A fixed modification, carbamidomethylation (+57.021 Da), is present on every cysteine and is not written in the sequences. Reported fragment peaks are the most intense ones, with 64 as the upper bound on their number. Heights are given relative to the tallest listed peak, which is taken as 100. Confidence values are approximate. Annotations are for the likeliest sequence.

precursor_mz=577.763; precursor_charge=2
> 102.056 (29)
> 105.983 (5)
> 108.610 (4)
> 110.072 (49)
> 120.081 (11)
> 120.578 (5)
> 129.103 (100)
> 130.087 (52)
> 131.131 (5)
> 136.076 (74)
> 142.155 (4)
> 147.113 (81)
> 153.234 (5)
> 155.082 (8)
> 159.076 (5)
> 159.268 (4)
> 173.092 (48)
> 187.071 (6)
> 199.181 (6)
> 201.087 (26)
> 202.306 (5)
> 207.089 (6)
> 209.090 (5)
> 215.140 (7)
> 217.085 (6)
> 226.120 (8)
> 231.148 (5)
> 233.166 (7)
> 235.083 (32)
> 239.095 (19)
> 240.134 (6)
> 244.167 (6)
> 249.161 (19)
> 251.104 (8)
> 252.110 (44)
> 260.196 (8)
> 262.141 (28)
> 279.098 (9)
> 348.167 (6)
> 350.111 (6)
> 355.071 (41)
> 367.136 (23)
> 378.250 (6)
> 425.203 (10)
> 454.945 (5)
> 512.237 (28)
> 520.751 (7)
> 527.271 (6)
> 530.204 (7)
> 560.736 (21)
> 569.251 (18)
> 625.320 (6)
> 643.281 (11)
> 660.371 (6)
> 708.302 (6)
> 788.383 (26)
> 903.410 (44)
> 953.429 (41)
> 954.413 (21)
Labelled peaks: 147.113 -> y1 +K | 262.141 -> y2 +D | 425.203 -> y3 +Y | 512.237 -> y4 +S | 625.320 -> y5 +L | 788.383 -> y6 +Y | 903.410 -> y7 +D | 252.110 -> b2 +NH | 367.136 -> b3 +D | 530.204 -> b4 +Y | 643.281 -> b5 +L | 129.103 -> y1-H2O | 130.087 -> y1-NH3 | 235.083 -> b2-NH3 | 350.111 -> b3-NH3 | 569.251 -> precursor-NH3^2+ | 251.104 -> SY internal | 279.098 -> DY internal | 110.072 -> immonium H | 136.076 -> immonium Y
Putative peptide: NHDYLSYDK
Confidence in the match: firm
Modified residues: none
Elemental formula: C51H71N13O18
Protein: Histone-lysine N-methyltransferase ASH1L (ASH1L, Q9NR48)
Position in protein: 1256-1264
Organism: Homo sapiens
Neutral mass: 1153.511 Da
Order not fixed by the main ion series: N1-H2

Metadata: Organism(s): Homo sapiens. Experimental condition: material: cell line. Peptides were generated by digestion with trypsin. Precursors were fragmented using HCD.